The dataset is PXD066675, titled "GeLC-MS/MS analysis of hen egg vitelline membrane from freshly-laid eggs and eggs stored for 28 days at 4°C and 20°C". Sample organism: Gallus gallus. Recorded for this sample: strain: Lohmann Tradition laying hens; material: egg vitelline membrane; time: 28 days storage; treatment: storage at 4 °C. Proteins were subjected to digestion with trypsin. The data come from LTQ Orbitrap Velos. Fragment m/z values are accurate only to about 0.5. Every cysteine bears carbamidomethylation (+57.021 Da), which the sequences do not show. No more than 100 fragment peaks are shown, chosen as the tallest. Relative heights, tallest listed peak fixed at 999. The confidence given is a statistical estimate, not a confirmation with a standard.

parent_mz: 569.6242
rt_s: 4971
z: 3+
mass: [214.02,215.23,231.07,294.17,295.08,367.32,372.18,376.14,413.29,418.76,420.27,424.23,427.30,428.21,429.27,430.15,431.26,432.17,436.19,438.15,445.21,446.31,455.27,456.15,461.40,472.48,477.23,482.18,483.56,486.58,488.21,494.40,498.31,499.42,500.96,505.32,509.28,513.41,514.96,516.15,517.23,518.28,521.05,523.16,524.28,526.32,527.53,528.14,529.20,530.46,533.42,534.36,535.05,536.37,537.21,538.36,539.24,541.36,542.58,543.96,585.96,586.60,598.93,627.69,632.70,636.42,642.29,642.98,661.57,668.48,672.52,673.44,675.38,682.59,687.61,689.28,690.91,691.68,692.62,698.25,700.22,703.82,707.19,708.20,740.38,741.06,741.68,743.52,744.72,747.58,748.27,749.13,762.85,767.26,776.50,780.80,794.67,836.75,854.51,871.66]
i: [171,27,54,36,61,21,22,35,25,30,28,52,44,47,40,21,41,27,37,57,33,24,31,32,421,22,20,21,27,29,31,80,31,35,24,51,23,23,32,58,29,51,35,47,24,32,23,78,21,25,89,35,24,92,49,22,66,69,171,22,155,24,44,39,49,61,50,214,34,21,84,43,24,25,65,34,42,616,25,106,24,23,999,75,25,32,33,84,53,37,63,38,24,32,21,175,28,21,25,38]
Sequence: FM(ox)EIVAEQALQHFK (very high)
Chemical formula: C78H119N19O22S
Calculated mass: 1705.8498 Da
Matched intensity: 28%
Backbone bonds with an ion: 9 of 13
Ions assigned:
294.17,y2
424.23,b3
431.26,y3
536.37,y9++
585.96,y10++
636.42,b5
672.52,y5
673.44,y5 13C
707.19,y12++
743.52,y6
780.80,y13++ or b13++
871.66,y7